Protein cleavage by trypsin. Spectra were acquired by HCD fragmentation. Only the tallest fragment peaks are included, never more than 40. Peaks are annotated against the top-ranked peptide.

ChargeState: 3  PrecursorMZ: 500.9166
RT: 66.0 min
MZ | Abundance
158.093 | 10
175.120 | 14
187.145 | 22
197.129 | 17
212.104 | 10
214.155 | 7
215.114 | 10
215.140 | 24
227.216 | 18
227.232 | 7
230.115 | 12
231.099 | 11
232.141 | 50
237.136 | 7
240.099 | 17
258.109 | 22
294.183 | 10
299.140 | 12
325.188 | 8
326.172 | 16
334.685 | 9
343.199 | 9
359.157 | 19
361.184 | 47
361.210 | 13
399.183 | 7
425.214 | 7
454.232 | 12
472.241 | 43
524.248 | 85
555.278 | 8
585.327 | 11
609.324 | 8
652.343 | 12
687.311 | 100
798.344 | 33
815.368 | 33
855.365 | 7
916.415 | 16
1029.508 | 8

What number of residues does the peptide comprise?
12 residues long.

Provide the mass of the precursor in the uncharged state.
The value is 1499.728 Da, the product of (m/z − 1.00728) and 3.

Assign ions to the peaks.
y(1)	175.120
y(2)	232.141
y(3)	361.184
y(4)	524.248
y(5)	687.311
y(6)	815.368
y(7)	916.415
y(8)	1029.508
b(2)	215.140
b(4)	472.241
b(5)	585.327
y(1)-NH3	158.093
y(2)-NH3	215.114
y(6)-NH3	798.344
y(6)-H2O^2	399.183
b(2)-H2O	197.129
b(3)-H2O	326.172
b(4)-H2O	454.232
a(2)	187.145
internal TQ-H2O	212.104
internal TQ	230.115
internal TE	231.099
internal EQ-H2O	240.099
internal EQ	258.109
internal QIT-H2O	325.188
internal QIT	343.199
internal TEQ	359.157

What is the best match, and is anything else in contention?
1. LTEQITQYYEGR, 99%

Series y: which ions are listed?
y1, y2, y3, y4, y5, y6, y7 and y8.

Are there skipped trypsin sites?
None were missed.

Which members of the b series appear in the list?
b2, b4 and b5.